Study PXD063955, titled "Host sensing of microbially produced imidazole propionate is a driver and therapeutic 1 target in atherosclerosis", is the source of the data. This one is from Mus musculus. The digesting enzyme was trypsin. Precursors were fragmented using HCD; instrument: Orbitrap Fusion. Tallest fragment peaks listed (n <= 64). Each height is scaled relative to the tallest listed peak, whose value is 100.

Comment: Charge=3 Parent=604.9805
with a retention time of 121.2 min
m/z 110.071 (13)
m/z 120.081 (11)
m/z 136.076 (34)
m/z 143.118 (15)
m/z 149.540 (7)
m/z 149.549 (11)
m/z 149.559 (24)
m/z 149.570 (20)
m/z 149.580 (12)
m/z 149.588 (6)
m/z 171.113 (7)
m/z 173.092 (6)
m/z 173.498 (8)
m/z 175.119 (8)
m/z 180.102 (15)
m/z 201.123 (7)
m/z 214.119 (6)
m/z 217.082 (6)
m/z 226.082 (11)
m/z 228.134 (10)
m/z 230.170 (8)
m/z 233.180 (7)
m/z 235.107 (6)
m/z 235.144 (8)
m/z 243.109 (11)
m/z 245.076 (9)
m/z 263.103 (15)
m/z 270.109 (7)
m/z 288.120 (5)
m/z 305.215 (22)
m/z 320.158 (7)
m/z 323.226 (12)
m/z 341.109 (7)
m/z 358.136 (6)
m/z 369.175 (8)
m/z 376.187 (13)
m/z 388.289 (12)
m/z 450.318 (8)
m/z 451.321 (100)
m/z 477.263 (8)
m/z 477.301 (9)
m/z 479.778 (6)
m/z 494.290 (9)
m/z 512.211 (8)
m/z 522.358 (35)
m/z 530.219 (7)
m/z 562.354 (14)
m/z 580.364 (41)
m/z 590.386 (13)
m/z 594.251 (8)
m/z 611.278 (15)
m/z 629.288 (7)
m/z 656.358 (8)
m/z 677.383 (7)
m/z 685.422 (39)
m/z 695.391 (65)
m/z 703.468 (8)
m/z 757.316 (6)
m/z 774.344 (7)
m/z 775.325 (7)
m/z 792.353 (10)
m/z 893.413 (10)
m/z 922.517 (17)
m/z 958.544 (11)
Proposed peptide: NQDATVYVGGLDEK[+304.2071]
How sure: high, 99%
Elemental formula: C72[13C]7H126N18[15N]2O28
Monoisotopic mass: 1811.9226 Da
Explained intensity: 54%
Cleavages seen: 9 of 13
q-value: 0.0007
Peak assignments: 136.076 immonium Y, 143.118 int. GL-CO, 171.113 int. GL, 173.092 int. AT, 201.123 int. TV, 214.119 int. VGG, 217.082 int. DE-CO, 226.082 b2-NH3, 228.134 int. GGL, 243.109 b2, 245.076 int. DE, 270.109 int. DAT-H2O, 288.120 int. DAT, 305.215 cleaved tag, 341.109 b3-NH3, 358.136 b3, 451.321 y1, 512.211 b5-H2O, 530.219 b5, 562.354 y2-H2O, 580.364 y2, 611.278 b6-H2O, 629.288 b6, 677.383 y3-H2O, 695.391 y3, 774.344 b7-H2O, 775.325 b7-NH3, 792.353 b7, 922.517 y6